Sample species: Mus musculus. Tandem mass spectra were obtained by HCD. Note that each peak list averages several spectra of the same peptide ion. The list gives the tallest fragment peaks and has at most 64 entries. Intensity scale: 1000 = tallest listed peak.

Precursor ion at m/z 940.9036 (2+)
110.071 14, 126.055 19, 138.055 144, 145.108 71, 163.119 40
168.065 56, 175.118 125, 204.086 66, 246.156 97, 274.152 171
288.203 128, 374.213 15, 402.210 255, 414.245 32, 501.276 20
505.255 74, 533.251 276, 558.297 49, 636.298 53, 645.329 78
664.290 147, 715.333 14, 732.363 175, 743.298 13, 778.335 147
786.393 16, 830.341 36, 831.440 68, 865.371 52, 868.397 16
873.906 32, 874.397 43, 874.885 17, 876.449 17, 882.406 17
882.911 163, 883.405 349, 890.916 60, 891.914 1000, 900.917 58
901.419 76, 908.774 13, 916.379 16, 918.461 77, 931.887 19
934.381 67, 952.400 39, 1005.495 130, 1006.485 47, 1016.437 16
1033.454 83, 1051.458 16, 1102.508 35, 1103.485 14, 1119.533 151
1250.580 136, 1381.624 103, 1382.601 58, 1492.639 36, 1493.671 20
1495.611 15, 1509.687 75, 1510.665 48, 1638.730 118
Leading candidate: [iTRAQ4plex]-EQMMNSSVSSGSGS[Phospho]LR
Chance of being right: 0.80
Alternatives: [iTRAQ4plex]-EQMMNSSVSSGS[Phospho]GSLR, probability 0.15
Protein: Disks large homolog 1 (Dlg1, Q811D0)
Fragment assignments, assuming the first: 145.108 -> intact tag, 175.118 -> y1, 246.156 -> a1, 274.152 -> b1, 288.203 -> y2, 374.213 -> a2, 402.210 -> b2, 414.245 -> y4-H3PO4, 501.276 -> y5-H3PO4, 505.255 -> a3, 533.251 -> b3, 558.297 -> y6-H3PO4, 636.298 -> a4, 645.329 -> y7-H3PO4, 664.290 -> b4, 732.363 -> y8-H3PO4, 743.298 -> y7, 778.335 -> b5, 830.341 -> y8, 831.440 -> y9-H3PO4, 865.371 -> b6, 891.914 -> p-H3PO4(2+), 918.461 -> y10-H3PO4, 931.887 -> p-H2O(2+), 934.381 -> b7-H2O, 952.400 -> b7, 1005.495 -> y11-H3PO4, 1006.485 -> y11-H3PO4 isotope, 1016.437 -> y10, 1033.454 -> b8-H2O, 1051.458 -> b8, 1103.485 -> y11, 1119.533 -> y12-H3PO4, 1250.580 -> y13-H3PO4, 1381.624 -> y14-H3PO4, 1495.611 -> b14-H3PO4, 1509.687 -> y15-H3PO4